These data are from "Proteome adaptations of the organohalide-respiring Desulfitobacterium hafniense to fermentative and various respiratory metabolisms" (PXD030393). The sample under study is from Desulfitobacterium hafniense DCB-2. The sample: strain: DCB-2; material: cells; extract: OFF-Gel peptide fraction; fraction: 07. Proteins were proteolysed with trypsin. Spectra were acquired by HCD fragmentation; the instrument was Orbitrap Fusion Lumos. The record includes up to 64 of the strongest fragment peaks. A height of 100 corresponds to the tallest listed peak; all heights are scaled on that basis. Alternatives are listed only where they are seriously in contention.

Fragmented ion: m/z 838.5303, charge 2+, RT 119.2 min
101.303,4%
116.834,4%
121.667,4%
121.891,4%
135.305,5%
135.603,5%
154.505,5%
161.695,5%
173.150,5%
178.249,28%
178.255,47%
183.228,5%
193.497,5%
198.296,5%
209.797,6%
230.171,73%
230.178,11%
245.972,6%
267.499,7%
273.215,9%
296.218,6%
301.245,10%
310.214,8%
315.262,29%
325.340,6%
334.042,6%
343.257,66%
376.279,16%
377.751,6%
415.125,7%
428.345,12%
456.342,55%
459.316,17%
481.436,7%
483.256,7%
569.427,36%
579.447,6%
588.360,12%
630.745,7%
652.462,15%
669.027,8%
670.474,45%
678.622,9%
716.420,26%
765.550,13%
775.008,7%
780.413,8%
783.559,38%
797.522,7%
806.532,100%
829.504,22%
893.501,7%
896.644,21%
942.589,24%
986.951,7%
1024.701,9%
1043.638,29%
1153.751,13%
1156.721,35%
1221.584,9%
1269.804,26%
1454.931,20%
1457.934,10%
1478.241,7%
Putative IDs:
* [+229.1629]-LILTLIQEM[+15.9949]K[+229.1629]	0.99
Modifications: a TMT 6/10/11-plex tag on the N-terminus, oxidation on M9 and a TMT 6/10/11-plex tag on K10
Mass error: +6.0 ppm
Intensity explained: 69%
Bonds covered: 9 of 9
What each peak is: 806.532 is precursor-CH4SO^2+ | 230.171 is tag ion | 343.257 is b1 | 456.342 is b2 | 670.474 is b4 | 783.559 is b5 | 569.427 is b3 | 1156.721 is y8-CH4SO | 1043.638 is y7-CH4SO | 315.262 is a1 | 1269.804 is y9-CH4SO | 716.420 is y4-CH4SO | 942.589 is y6-CH4SO | 829.504 is y5-CH4SO | 896.644 is b6 | 459.316 is y2-CH4SO | 376.279 is y1 | 652.462 is b4-H2O | 765.550 is b5-H2O | 1153.751 is b8 | 428.345 is a2 | 588.360 is y3-CH4SO | 1024.701 is b7 | 780.413 is y4 | 893.501 is y5